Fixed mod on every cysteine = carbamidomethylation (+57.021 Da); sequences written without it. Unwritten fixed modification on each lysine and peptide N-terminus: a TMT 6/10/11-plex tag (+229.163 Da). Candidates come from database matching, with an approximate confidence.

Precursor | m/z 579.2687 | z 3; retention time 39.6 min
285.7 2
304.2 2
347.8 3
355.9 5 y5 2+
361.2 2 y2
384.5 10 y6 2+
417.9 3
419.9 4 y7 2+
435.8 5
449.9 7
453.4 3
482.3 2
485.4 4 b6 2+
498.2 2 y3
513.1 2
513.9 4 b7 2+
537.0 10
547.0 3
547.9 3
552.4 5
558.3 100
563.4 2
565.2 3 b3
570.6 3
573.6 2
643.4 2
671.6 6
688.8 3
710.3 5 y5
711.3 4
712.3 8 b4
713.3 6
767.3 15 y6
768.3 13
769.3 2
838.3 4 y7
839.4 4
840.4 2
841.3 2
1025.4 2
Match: TM(ox)SM(ox)WAGPDHWR
Est. probability: 99%
Mods: oxidation on M2 and oxidation on M4
Formula: C73[13C]4H111N20[15N]O21S2
Calculated mass: 1734.7809 Da
Mass error: +1.9 ppm
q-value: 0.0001
Protein: Condensin complex subunit 2 (NCAPH, Q15003)
Location: 435-446
Organism: Homo sapiens

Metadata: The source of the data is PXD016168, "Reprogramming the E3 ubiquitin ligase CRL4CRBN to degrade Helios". The sample was obtained from Homo sapiens. Experimental condition: run type: fraction series; strain: Jurkat; material: cells; health: T-cell acute lymphoblastic leukemia cell line; time: 4 hours; tmt channels: vehicle (DMSO) x3, ALV1 1 µM, ALV2 1 µM; fraction: 6. Digestion was done with trypsin. Fragment spectra were generated by CID and measured on Orbitrap Fusion Lumos. Low-resolution MS/MS; allow 0.5 m/z on fragment masses.